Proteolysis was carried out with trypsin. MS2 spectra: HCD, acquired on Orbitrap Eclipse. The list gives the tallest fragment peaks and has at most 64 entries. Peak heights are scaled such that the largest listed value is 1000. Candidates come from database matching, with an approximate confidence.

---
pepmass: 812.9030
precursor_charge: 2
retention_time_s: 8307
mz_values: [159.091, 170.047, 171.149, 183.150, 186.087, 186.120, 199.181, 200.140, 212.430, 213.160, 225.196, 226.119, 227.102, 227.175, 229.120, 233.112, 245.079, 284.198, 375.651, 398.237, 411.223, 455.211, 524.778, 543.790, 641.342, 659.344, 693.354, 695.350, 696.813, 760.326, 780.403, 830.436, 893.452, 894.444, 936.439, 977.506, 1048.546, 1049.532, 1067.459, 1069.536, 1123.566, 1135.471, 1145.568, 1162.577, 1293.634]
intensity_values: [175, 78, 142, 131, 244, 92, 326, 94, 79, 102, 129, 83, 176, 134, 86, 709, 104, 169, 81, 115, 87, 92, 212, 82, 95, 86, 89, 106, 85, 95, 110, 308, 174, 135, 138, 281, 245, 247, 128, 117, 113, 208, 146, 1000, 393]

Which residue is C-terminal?
Residue: aspartate (D).

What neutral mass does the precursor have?
1623.791 Da, where the mass equals 2 times (m/z − 1.00728).

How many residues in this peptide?
Length: 15 residues.

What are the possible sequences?
IIGINGDFFANMVVD
ID confidence: 99%

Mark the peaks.
y2 +VD 233.112
b2 +II 227.175
b3 +G 284.198
b8 830.436
b9 +F 977.506
b10 +A 1048.546
b11 +N 1162.577
b12 +M 1293.634
b11-NH3 1145.568
a2 199.181
internal-AN 186.087
internal-IGIN 398.237

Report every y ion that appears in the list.
y2.

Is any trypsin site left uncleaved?
None.

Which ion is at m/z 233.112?
At m/z 233.112 the ion is y2, which denotes the last 2 residues (VD), charge 1+.